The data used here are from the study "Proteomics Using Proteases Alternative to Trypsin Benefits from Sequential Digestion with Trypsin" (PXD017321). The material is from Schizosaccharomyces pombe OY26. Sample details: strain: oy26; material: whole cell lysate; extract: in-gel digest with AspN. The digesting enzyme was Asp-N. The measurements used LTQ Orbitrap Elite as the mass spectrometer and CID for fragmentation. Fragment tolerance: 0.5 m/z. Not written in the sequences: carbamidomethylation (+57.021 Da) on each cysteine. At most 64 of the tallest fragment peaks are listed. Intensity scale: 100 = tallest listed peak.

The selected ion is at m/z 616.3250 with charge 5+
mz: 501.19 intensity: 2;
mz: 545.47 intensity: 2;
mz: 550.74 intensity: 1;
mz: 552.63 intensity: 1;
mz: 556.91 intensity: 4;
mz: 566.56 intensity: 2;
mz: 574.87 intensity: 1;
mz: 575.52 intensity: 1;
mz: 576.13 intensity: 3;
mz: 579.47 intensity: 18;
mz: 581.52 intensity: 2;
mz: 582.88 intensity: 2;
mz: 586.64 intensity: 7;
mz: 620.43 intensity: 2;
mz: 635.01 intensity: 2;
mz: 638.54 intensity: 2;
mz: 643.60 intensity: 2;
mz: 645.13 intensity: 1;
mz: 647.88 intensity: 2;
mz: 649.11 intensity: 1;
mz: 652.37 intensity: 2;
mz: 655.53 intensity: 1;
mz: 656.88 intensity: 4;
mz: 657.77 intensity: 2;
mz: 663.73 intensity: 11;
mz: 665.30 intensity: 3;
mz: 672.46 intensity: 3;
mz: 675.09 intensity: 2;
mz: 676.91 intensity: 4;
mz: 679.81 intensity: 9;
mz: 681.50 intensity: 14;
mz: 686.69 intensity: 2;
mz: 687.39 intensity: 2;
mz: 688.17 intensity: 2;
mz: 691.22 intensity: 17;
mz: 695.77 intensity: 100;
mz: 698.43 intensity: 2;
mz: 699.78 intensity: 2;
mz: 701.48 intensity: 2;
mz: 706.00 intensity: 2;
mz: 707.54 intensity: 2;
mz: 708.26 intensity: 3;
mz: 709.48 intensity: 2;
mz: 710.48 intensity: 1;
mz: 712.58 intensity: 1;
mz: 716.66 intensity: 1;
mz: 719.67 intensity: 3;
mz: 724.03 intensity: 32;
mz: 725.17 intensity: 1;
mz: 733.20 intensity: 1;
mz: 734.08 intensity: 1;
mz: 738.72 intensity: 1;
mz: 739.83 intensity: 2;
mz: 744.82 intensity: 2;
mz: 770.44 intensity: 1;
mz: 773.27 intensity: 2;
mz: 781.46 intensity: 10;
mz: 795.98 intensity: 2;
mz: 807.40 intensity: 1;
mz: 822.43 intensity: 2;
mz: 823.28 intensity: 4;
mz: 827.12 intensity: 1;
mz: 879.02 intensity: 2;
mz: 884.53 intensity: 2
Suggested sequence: DAIGATAHPHTM[Oxidation]LGVTKQGLAAITMTRGNK (65%); else DAIGATAHPHTMLGVTKQGLAAITM[Oxidation]TRGNK (25%)
The site of the modification is ambiguous.
Protein match: Phospho-2-dehydro-3-deoxyheptonate aldolase, tyrosine-inhibited (aro4, Q9UT09)
Residues: 210-239
Taxon: Schizosaccharomyces pombe
Neutral mass: 3076.589 Da
Assigned peaks for the first candidate: y22 3+ at 781.46, b14 2+ at 695.77, y19-H2O 3+ or y19-NH3 3+ at 663.73